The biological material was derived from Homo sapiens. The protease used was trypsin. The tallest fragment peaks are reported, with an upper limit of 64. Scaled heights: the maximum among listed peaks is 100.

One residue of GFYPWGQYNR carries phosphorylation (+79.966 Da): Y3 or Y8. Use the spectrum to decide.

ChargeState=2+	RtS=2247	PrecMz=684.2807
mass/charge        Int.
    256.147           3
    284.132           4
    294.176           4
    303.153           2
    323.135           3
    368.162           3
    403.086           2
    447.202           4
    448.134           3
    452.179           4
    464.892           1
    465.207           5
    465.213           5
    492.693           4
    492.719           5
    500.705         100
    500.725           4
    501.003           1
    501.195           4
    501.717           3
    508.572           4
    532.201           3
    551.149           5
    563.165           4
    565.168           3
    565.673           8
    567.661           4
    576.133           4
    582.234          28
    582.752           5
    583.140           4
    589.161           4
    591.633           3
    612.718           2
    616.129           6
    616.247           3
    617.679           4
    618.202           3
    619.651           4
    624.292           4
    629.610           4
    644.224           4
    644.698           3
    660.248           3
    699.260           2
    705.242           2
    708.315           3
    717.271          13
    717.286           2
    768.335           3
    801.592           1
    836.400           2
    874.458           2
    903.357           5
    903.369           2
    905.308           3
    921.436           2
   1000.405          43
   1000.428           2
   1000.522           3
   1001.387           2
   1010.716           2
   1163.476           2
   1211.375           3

The ion evidence from y(7)^2 at 500.705, y(5) at 717.271 and y(7) at 1000.405 matches a modified Y8 and not a modification on Y3. Assigned site Y8: GFYPWGQY(+79.97)NR.

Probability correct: 0.99
Peak assignments:
532.201 y(3)
660.248 y(4)
717.271 y(5)
903.357 y(6)
452.179 y(6)^2
1000.405 y(7)
500.705 y(7)^2
1163.476 y(8)
582.234 y(8)^2
368.162 b(3)
465.213 b(4)
708.315 b(6)
447.202 b(4)-H2O